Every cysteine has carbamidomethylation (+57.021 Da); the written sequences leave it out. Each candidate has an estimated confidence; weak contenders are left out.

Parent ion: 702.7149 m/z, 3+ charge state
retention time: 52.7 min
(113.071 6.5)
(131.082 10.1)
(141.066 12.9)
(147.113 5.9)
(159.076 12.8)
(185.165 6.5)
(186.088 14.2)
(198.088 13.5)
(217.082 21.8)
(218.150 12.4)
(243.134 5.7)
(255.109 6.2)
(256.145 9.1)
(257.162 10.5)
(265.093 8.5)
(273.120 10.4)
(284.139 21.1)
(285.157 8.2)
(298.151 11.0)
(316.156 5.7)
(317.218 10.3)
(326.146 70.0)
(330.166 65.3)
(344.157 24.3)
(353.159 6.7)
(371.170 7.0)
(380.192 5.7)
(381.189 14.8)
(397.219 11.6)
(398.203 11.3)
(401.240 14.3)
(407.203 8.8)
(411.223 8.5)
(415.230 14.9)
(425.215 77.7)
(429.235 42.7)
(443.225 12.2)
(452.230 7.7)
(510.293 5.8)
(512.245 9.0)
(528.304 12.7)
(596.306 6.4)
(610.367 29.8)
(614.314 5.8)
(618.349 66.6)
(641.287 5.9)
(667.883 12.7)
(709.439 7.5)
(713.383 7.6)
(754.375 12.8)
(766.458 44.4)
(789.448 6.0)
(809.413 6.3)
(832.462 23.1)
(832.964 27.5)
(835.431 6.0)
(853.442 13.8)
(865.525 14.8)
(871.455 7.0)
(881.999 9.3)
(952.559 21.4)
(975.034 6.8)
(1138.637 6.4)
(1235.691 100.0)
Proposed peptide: GTGGAVSELVPWSVGVGHVVAK
Confidence: near certain, 99%
Theoretical neutral mass: 2105.1269 Da
Precursor error: -1.9 ppm
Cleavages seen: 15 of 21
Protein match: Protocadherin alpha-4 (PCDHA4, Q9UN74)
Taxon: Homo sapiens
Order not shown by the fragments: G1-T2, S7-L9, G17-V19
Fragment ions:
(113.071 6.5) none
(131.082 10.1) a2
(141.066 12.9) b2-H2O
(147.113 5.9) y1
(159.076 12.8) b2
(185.165 6.5) none
(186.088 14.2) int(GGA)
(198.088 13.5) b3-H2O
(217.082 21.8) int(SE)
(218.150 12.4) y2
(243.134 5.7) int(EL)
(255.109 6.2) b4-H2O
(256.145 9.1) int(PW-CO)
(257.162 10.5) none
(265.093 8.5) none
(273.120 10.4) b4
(284.139 21.1) int(PW)
(285.157 8.2) int(GGAV)
(298.151 11.0) none
(316.156 5.7) none
(317.218 10.3) y3
(326.146 70.0) b5-H2O
(330.166 65.3) int(SEL)
(344.157 24.3) b5
(353.159 6.7) int(PWS-H2O)
(371.170 7.0) int(PWS)
(380.192 5.7) none
(381.189 14.8) none
(397.219 11.6) none
(398.203 11.3) none
(401.240 14.3) none
(407.203 8.8) none
(411.223 8.5) none
(415.230 14.9) a6
(425.215 77.7) b6-H2O
(429.235 42.7) int(VSEL)
(443.225 12.2) b6
(452.230 7.7) none
(510.293 5.8) none
(512.245 9.0) b7-H2O
(528.304 12.7) none
(596.306 6.4) none
(610.367 29.8) y6
(614.314 5.8) none
(618.349 66.6) y12 2+
(641.287 5.9) b8-H2O
(667.883 12.7) y13 2+
(709.439 7.5) y7
(713.383 7.6) none
(754.375 12.8) b9-H2O
(766.458 44.4) y8
(789.448 6.0) none
(809.413 6.3) none
(832.462 23.1) y16 2+
(832.964 27.5) y16 2+ iso1
(835.431 6.0) none
(853.442 13.8) b10-H2O
(865.525 14.8) y9
(871.455 7.0) b10
(881.999 9.3) y17 2+
(952.559 21.4) y10
(975.034 6.8) none
(1138.637 6.4) y11
(1235.691 100.0) y12

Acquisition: This one is from Homo sapiens. Which fragmentation method? HCD.